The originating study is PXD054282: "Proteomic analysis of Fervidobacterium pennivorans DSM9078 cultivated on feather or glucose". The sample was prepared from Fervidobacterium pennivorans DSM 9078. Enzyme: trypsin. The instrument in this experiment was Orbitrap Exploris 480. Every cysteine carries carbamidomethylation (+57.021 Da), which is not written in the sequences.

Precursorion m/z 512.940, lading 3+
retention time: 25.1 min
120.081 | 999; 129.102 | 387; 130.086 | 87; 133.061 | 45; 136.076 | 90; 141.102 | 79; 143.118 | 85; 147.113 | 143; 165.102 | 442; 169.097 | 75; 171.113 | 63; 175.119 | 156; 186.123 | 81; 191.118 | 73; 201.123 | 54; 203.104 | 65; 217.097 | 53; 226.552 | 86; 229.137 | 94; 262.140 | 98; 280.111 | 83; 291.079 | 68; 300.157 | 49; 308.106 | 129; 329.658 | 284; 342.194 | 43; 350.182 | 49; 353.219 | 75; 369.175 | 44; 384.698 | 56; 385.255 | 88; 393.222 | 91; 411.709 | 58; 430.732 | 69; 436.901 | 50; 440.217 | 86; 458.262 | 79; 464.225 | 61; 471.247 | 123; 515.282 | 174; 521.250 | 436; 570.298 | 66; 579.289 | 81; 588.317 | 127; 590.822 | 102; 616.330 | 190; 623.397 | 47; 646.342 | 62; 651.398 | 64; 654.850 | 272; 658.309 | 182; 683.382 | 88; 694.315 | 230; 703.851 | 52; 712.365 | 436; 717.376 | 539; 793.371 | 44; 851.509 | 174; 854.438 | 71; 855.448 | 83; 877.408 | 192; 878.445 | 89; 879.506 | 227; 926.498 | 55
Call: IDQGRLPVHGSMAR
Posterior probability: 0.99
Calculated monoisotopic mass: 1535.7991 Da
Explained intensity: 31%
Backbone bonds with an ion: 9 of 13
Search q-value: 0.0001
From protein: Phosphoenolpyruvate carboxykinase (Ferpe_0968, H9UC35)
Position in protein: 335-348
Species: Fervidobacterium pennivorans
Stretches of unproven order: G4-R5, P7-V8, S11-A13
Assigned peaks: 175.119 y_1; 464.225 y_4; 521.250 y_5; 658.309 y_6; 329.658 y_6 2+; 854.438 y_8; 590.822 y_11 2+; 654.850 y_12 2+; 436.901 y_12 3+; 712.365 y_13 2+; 570.298 b_5; 683.382 b_6; 342.194 b_6 2+; 879.506 b_8; 703.851 y_13-NH3 2+; 201.123 a_2; 851.509 a_8
Another precursor seems to contribute: FCTTGPVDK (2+, m/z 512.74): 147.113 y_1; 262.140 y_2; 308.106 b_2; 458.262 y_4; 515.282 y_5; 616.330 y_6; 717.376 y_7; 877.408 y_8